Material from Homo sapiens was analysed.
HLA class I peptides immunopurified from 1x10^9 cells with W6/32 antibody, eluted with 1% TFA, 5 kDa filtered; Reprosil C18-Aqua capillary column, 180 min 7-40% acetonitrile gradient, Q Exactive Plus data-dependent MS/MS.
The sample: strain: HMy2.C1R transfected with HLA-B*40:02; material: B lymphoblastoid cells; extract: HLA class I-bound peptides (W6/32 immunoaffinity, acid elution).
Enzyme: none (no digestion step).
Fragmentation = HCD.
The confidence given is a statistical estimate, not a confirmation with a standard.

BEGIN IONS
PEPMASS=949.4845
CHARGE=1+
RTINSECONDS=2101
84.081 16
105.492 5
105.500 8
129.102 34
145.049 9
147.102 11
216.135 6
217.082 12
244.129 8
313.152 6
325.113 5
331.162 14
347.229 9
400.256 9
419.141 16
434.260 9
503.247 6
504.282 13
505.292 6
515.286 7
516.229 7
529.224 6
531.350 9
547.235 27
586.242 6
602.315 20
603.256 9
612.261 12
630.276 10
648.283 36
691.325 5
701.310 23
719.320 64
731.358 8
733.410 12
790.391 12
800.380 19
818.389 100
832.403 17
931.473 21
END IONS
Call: SELDASKTV, 98%
Mods: none
Calculated mass: 948.4764 Da
Error: +0.9 ppm
Intensity explained: 23%
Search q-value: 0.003
Protein match: Signal recognition particle subunit SRP72 (SRP72, O76094)
Order not shown by the fragments: S1-E2, L3-D4
Labelled peaks:
347.23,y3
434.26,y4
505.29,y5
733.41,y7
217.08,b2
516.23,b5
603.26,b6
731.36,b7
832.40,b8
602.32,y6-H2O
931.47,precursor-H2O
84.08,Imm-K-NH3
Further peaks fit a co-eluting peptide: SESDKTAVL, charge 1, m/z 949.49; its peaks: b4 419.14, y5 531.35, b5 547.24, b6 648.28, b7 719.32, b8 818.39